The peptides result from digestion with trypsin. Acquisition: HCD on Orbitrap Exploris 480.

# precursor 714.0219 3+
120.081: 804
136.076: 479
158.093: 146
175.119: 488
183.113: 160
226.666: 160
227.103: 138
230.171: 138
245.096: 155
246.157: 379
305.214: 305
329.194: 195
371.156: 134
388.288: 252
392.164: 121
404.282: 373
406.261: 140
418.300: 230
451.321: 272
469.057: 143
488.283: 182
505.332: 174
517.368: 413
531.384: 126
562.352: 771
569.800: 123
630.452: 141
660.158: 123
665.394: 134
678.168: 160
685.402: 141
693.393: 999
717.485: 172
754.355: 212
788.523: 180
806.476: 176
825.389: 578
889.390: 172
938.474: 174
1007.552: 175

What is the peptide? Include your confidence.
[+304.2071]-TVGMLSNMIAFYDM[+15.9949]AR
Probability: 0.95

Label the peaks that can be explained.
F immonium = 120.08 | Y immonium = 136.08 | y1-NH3 = 158.09 | y1 = 175.12 | y2 = 246.16 | tag ion = 305.21 | y3-CH4SO = 329.19 | b1 = 406.26 | b2 = 505.33 | b3 = 562.35 | a4 = 665.39 | b4 = 693.39 | y6-CH4SO = 754.36 | b5 = 806.48 | y7-CH4SO = 825.39 | y7 = 889.39 | y8-CH4SO = 938.47 | b7 = 1007.55

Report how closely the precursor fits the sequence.
The calculated value is m/z 714.0235, and the resulting error is -2.3 ppm.

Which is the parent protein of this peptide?
V-type proton ATPase catalytic subunit A (ATP6V1A, P38606), residues 537 to 552.